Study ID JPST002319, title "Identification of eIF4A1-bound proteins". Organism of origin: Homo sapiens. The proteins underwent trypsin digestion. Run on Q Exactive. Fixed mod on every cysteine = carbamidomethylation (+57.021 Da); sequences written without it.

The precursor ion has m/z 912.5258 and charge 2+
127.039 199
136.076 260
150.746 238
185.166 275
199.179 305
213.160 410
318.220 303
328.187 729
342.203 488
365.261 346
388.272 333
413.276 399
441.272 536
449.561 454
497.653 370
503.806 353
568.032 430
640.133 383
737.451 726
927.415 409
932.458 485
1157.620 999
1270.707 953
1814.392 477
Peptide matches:
- VLDILLEQYPALITGR(+10) (confidence 90%)
Modified residues: a heavy SILAC label on R16
Mass error: -3.4 ppm
Intensity explained: 53%
Backbone bonds with an ion: 6 of 15
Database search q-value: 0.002
From protein: Testis-expressed protein 10 (TEX10, Q9NXF1)
Position in protein: 163-178
Annotation: 136.08 is immonium Y | 185.17 is a2 | 213.16 is b2 | 328.19 is b3 | 342.20 is internal LDI | 413.28 is a4 | 441.27 is b4 | 737.45 is y7 | 1157.62 is y10 | 1270.71 is y11